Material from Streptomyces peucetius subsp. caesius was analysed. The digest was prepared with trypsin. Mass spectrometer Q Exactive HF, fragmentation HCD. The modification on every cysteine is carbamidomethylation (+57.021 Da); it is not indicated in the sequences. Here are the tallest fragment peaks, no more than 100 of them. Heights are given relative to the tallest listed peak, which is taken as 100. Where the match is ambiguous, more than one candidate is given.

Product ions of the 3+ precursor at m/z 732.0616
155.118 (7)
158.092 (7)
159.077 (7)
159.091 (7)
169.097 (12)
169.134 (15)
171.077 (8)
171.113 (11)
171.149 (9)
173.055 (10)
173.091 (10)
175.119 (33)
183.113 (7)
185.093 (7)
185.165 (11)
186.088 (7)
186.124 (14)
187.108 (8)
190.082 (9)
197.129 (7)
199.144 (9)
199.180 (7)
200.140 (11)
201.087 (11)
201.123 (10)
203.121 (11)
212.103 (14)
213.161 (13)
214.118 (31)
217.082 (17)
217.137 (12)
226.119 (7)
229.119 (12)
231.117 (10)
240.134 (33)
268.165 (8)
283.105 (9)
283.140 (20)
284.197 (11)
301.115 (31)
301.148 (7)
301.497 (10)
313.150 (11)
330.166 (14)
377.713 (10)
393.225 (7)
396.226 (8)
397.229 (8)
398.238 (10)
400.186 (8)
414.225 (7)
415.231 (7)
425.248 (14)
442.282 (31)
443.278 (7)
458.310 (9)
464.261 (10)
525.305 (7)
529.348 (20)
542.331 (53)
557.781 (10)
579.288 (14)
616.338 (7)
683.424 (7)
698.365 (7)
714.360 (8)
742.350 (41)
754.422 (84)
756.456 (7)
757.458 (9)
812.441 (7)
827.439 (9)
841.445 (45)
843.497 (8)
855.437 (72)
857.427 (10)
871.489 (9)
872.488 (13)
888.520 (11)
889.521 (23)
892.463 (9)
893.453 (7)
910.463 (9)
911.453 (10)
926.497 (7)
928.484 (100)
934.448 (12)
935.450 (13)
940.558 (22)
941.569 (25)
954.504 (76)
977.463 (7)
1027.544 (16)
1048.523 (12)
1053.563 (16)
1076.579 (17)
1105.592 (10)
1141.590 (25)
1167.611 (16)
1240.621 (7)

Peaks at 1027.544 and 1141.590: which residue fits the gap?
The distance between the peaks is 114.046, which fits the residue mass of asparagine (N), 114.043.

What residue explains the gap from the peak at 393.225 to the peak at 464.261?
Delta = 71.036; match: alanine (A) (residue mass 71.037).

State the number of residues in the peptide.
21 amino acid residues.

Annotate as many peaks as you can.
175.119: y1+
442.282: y4+
754.422: y7+
377.713: y7++
841.445: y8+
928.484: y9+
1027.544: y10+
1141.590: y11+
393.225: b4+
464.261: b5+
579.288: b6+
742.350: b7+
855.437: b8+
954.504: b9+
1053.563: b10+
1167.611: b11+
158.092: y1-NH3+
425.248: y4-NH3+
525.305: y5-H2O+
910.463: y9-H2O+
911.453: y9-NH3+
892.463: y17-H2O++
714.360: a7+
827.439: a8+
169.097: internal VS-H2O
171.113: internal GL
171.149: internal VV-CO
185.093: internal SP
185.165: internal LV-CO
186.124: internal VN-CO
187.108: internal VS
199.144: internal VV
212.103: internal PN
213.161: internal LV
214.118: internal VN
268.165: internal PGL
283.140: internal NVS-H2O
301.148: internal NVS
313.150: internal PNT

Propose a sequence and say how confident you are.
LAAHADYLVVNVSSPNTPGLR
How sure: high, 99%

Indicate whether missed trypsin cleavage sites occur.
Missed sites: 0.

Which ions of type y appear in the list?
y1, y4, y7, y8, y9, y10 and y11.

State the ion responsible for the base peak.
That peak, m/z 928.484, is y9+: the last 9 residues (SSPNTPGLR), charge 1+.